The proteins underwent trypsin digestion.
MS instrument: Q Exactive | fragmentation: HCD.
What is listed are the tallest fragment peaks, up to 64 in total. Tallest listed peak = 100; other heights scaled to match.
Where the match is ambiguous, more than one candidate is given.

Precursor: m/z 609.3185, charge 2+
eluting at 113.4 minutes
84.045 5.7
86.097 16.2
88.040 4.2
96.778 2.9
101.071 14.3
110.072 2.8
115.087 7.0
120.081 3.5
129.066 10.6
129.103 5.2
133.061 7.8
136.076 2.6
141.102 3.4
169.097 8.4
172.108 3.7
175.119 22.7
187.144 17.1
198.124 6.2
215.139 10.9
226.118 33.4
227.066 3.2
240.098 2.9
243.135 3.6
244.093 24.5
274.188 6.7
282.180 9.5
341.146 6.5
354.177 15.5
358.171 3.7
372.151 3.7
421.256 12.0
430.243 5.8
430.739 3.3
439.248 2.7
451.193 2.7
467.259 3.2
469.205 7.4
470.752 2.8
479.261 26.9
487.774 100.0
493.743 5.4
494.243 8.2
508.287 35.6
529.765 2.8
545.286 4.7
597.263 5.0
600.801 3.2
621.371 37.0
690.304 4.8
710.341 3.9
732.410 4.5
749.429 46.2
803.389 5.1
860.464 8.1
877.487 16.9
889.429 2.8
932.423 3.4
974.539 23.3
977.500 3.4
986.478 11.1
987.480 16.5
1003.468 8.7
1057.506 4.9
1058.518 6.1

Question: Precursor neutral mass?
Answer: That works out to 1216.622 Da: (m/z − 1.00728) × 2.

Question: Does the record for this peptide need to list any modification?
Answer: No modification to report.

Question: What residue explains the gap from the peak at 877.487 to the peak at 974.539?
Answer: The step is 97.052; proline (P) has residue mass 97.053 and matches it.

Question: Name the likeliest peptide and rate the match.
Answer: AGDPQQLSFVR - 99%

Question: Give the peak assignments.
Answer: 175.119 (y(1)) | 274.188 (y(2)) | 421.256 (y(3)) | 508.287 (y(4)) | 621.371 (y(5)) | 749.429 (y(6)) | 877.487 (y(7)) | 439.248 (y(7)^2+) | 974.539 (y(8)) | 487.774 (y(8)^2+) | 545.286 (y(9)^2+) | 129.066 (b(2)) | 244.093 (b(3)) | 341.146 (b(4)) | 469.205 (b(5)) | 597.263 (b(6)) | 710.341 (b(7)) | 732.410 (y(6)-NH3) | 860.464 (y(7)-NH3) | 430.243 (y(7)-H2O^2+) | 430.739 (y(7)-NH3^2+) | 479.261 (y(8)-NH3^2+) | 451.193 (b(5)-H2O) | 101.071 (a(2)) | 600.801 (prec-NH3^2+) | 198.124 (int PQ-CO) | 226.118 (int PQ) | 354.177 (int PQQ) | 467.259 (int PQQL) | 84.045 (immonium Q-NH3) | 86.097 (immonium L/I) | 88.040 (immonium D) | 120.081 (immonium F)

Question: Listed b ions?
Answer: b2, b3, b4, b5, b6 and b7.